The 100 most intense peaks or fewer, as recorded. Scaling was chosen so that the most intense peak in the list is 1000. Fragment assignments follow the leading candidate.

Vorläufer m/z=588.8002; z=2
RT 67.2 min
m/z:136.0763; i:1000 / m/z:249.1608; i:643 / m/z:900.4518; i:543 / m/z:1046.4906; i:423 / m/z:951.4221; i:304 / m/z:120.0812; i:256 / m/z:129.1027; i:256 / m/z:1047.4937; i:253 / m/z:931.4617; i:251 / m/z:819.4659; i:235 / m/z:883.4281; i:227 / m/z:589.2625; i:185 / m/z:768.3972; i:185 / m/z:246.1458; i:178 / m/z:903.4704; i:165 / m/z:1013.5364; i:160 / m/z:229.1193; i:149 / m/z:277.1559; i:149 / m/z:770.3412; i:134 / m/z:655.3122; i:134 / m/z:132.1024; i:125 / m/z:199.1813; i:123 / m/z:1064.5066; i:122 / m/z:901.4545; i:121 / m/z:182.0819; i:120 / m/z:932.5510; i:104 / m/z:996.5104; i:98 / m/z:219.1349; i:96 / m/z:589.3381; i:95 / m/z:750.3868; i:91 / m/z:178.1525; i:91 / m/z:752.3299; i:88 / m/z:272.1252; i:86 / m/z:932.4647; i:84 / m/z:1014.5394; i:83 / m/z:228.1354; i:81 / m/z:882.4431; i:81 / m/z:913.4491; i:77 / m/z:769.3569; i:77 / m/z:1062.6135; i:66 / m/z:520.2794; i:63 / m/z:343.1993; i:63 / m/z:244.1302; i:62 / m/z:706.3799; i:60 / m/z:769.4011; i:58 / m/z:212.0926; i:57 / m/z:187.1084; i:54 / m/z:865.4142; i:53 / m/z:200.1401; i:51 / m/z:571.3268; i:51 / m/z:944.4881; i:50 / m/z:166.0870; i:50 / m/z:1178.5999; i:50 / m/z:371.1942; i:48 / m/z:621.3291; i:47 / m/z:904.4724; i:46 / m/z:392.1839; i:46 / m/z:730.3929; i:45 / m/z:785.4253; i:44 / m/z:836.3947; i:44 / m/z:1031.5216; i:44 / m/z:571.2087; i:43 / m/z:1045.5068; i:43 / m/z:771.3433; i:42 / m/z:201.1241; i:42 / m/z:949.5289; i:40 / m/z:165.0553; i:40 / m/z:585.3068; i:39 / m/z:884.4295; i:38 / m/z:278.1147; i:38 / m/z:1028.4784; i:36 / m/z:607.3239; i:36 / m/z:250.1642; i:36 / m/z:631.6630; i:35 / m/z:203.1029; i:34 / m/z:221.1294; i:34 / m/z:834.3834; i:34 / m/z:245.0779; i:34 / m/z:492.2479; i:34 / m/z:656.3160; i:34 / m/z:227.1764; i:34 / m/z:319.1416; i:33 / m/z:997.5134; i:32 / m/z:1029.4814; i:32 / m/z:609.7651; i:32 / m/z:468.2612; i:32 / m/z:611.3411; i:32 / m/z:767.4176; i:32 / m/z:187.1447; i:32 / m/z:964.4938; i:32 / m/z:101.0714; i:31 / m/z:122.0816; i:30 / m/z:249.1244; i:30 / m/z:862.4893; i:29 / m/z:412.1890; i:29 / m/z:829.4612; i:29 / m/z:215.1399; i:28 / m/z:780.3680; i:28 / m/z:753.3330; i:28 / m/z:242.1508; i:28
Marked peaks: 132.10 y1 +L; 246.15 y2 +N; 785.43 y6; 900.45 y7 +D; 1013.54 y8 +L; 277.16 b2 +YL; 392.18 b3 +D; 520.28 b4 +K; 621.33 b5 +T; 768.40 b6 +F; 931.46 b7 +Y; 1045.51 b8 +N; 228.14 y2-H2O; 229.12 y2-NH3; 767.42 y6-H2O; 882.44 y7-H2O; 883.43 y7-NH3; 996.51 y8-NH3; 750.39 b6-H2O; 913.45 b7-H2O; 1028.48 b8-NH3; 249.16 a2; 903.47 a7; 221.13 internal-TF-CO; 244.13 internal-DK; 249.12 internal-TF; 278.11 internal-YN; 412.19 internal-TFY; 492.25 internal-DKTF; 120.08 immonium F; 136.08 immonium Y; 250.16 a2 M+1; 769.40 b6 M+1; 884.43 y7-NH3 M+1; 901.45 y7 M+1; 904.47 a7 M+1; 932.46 b7 M+1; 997.51 y8-NH3 M+1; 1014.54 y8 M+1; 1029.48 b8-NH3 M+1
What it could be:
1) YLDKTFYNL, 0.99
Calculated monoisotopic mass: 1175.5863 Da; Bonds covered: 8 of 8; Source protein: WASH complex subunit 4 (WASHC4, Q2M389); Residues: 732-740; Organism: Homo sapiens; Order taken from the database: none

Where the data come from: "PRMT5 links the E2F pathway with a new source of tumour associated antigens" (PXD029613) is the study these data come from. Sample organism: Homo sapiens. Sample conditions: strain: HCT116; material: colon cancer cells. Digestion enzyme: none used. Spectra were acquired on Orbitrap Fusion Lumos.